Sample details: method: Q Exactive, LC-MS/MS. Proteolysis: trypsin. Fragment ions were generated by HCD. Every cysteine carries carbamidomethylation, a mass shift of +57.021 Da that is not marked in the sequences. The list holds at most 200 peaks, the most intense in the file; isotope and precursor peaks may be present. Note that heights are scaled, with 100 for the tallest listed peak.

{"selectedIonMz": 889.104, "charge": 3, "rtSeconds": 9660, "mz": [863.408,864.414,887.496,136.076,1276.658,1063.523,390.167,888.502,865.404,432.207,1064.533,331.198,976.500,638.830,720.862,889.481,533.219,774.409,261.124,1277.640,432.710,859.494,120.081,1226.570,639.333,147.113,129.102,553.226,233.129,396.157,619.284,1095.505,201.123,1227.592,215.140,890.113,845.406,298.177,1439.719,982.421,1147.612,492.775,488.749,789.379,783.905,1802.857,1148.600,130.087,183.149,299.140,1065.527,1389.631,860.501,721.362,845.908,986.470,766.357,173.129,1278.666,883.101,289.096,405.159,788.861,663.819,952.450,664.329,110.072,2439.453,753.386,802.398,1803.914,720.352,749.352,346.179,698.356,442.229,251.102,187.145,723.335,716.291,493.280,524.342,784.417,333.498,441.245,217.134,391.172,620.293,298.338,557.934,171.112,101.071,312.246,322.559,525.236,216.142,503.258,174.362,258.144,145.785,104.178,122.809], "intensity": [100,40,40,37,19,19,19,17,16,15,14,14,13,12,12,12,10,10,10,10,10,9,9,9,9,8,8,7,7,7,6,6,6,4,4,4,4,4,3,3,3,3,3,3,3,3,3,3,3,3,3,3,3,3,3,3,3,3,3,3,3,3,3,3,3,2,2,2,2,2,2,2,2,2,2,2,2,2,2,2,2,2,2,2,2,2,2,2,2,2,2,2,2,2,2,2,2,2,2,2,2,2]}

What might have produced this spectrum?
1. LTSSRTQLPYEYYSLPFCQPSK	0.99

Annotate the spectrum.
863.41 (y7), 864.41 (y7 isotope), 887.50 (b8), 136.08 (immonium Y), 1276.66 (b11), 1063.52 (y9), 390.17 (internal PYE), 888.50 (b8 isotope), 432.21 (y7 2+), 1064.53 (y9 isotope), 331.20 (y3), 976.50 (y8), 638.83 (b11 2+), 533.22 (internal PFCQ), 774.41 (b7), 261.12 (internal PY), 432.71 (y7 2+ isotope), 859.49 (a8), 120.08 (immonium F), 1226.57 (y10), 639.33 (b11 2+ isotope), 147.11 (y1), 129.10 (y1-H2O), 553.23 (internal PYEY), 233.13 (internal PY-CO), 619.28 (y5), 1095.51 (b18-NH3 2+), 201.12 (internal SL), 215.14 (b2), 845.41 (b14 2+), 298.18 (internal SLP), 1439.72 (b12), 1147.61 (b10), 492.78 (b9 2+), 488.75 (y8 2+), 130.09 (y1-NH3), 1389.63 (y11), 860.50 (a8 isotope), 845.91 (b14 2+ isotope), 766.36 (y6), 173.13 (internal SL-CO), 883.10 (precursor-H2O 3+), 289.10 (internal CQ), 405.16 (internal PFC), 720.35 (b12 2+), 442.23 (y4-NH3), 251.10 (internal YS), 187.15 (a2), 716.29 (internal PYEYY), 493.28 (b9 2+ isotope), 441.25 (y4-H2O), 391.17 (internal PYE isotope), 620.29 (y5 isotope), 101.07 (immonium Q)